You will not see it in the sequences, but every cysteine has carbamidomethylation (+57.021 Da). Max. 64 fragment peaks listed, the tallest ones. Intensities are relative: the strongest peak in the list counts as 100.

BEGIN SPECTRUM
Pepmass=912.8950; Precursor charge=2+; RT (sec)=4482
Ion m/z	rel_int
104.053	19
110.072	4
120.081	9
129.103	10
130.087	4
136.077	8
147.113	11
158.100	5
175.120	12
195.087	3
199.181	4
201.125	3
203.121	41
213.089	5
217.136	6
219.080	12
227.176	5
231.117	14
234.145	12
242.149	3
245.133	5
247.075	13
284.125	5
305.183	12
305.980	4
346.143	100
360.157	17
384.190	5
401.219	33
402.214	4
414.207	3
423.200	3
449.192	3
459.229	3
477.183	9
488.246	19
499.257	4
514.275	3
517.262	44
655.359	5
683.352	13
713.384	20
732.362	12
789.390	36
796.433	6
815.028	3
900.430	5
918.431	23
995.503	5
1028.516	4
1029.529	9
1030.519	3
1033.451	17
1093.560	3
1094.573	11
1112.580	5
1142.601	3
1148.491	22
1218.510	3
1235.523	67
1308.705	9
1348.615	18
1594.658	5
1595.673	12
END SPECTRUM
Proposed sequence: MVDMLSDDEGPFSPER [99%]
Mods: none | Calculated mass: 1823.7706 Da | Intensity explained: 67% | Organism: Clostridioides difficile | Observed mass: 1823.775 Da | Order not shown by the fragments: M1-V2, P11-F12, P14-E15
Peak identities:
m/z 104.053: immonium M
m/z 120.081: immonium F
m/z 175.120: y1+
m/z 201.125: internal-LS
m/z 203.121: a2+
m/z 217.136: internal-ML-CO
m/z 219.080: internal-DM-CO
m/z 231.117: b2+
m/z 245.133: internal-ML
m/z 247.075: internal-DM
m/z 284.125: internal-EGP
m/z 346.143: b3+
m/z 360.157: internal-DML
m/z 384.190: y3-NH3+
m/z 401.219: y3+
m/z 449.192: a4+
m/z 459.229: internal-VDML
m/z 477.183: b4+
m/z 488.246: y4+
m/z 732.362: y6+
m/z 789.390: y7+
m/z 900.430: y8-H2O+
m/z 918.431: y8+
m/z 1033.451: y9+
m/z 1148.491: y10+
m/z 1218.510: y11-NH3+
m/z 1235.523: y11+
m/z 1348.615: y12+
m/z 1594.658: y14+

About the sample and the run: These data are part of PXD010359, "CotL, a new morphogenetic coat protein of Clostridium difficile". Source species: Clostridioides difficile 630. Experimental condition: strain: 630; material: spores; extract: total spore proteins, urea 8 M. Proteins were cut into peptides with trypsin. Spectra from Q Exactive HF, fragmentation method HCD.